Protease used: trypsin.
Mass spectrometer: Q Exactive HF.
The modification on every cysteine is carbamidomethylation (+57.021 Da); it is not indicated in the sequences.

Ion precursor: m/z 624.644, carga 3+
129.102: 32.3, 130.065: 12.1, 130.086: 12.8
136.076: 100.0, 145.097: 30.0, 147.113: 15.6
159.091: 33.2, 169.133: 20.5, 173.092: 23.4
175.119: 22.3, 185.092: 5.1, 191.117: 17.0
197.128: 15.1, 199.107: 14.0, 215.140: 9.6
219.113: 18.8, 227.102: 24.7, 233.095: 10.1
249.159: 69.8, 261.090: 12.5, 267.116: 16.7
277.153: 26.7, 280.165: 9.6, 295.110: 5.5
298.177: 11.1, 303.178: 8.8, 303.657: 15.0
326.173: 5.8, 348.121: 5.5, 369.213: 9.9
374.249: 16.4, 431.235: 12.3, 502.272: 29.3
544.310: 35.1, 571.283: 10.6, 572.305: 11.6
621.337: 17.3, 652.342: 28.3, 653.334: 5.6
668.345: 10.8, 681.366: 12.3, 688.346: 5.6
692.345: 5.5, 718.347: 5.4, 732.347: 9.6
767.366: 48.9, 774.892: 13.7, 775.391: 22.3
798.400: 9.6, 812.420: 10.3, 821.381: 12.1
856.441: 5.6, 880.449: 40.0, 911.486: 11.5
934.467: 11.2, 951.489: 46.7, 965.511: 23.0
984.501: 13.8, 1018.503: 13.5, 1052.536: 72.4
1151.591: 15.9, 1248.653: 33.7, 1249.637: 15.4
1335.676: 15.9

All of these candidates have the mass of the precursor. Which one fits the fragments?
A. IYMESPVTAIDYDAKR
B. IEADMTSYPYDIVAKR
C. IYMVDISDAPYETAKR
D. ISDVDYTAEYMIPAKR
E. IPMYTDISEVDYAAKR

The answer is A. Looking at matched b and y ions, we get 13 for A, 2 for B, 4 for C, 2 for D and 4 for E.

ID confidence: confident, 99%
Explained peaks:
136.076 imm. Y
145.097 int TA-CO
169.133 int PV-CO
173.092 int TA
175.119 y1
185.092 int SP
197.128 int PV
233.095 int ME-CO
249.159 a2
261.090 int ME
267.116 int YM-CO
277.153 b2
280.165 int PVT-H2O
295.110 int YM
298.177 int PVT
348.121 int MES
369.213 int PVTA
374.249 y3
652.342 y5
668.345 y12^2
767.366 y6
798.400 y14^2
880.449 y7
934.467 y8-NH3
951.489 y8
1052.536 y9
1151.591 y10
1248.653 y11
1335.676 y12